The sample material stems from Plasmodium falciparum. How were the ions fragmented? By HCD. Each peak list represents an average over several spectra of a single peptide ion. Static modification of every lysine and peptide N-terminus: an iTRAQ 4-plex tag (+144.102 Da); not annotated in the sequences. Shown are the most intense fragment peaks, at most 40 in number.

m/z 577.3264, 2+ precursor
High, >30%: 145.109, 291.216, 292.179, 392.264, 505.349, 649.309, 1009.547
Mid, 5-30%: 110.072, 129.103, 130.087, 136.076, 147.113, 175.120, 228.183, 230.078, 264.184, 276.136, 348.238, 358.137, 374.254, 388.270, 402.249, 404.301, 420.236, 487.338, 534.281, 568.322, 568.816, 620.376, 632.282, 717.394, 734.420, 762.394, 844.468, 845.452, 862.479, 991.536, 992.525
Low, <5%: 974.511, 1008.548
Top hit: FQNDLTK
Confidence: 0.99
PTMs: only the fixed ones
Molecular formula: C46[13C]6H84N12[15N]2O15
Intensity explained: 74%
Bonds covered: 6 of 6
Protein match: Phosphoglycerate kinase (PGK, P27362)
Order not fixed by the main ion series: none
Peak annotations: {"291.216": "y1", "392.264": "y2", "505.349": "y3", "620.376": "y4", "734.420": "y5", "862.479": "y6", "292.179": "b1", "420.236": "b2", "534.281": "b3", "649.309": "b4", "762.394": "b5", "374.254": "y2-18", "487.338": "y3-18", "717.394": "y5-17", "844.468": "y6-18", "632.282": "b4-17", "264.184": "a1", "568.322": "precursor-18(2+)", "568.816": "precursor-17(2+)", "230.078": "ND internal", "358.137": "QND internal", "145.109": "cleaved tag"}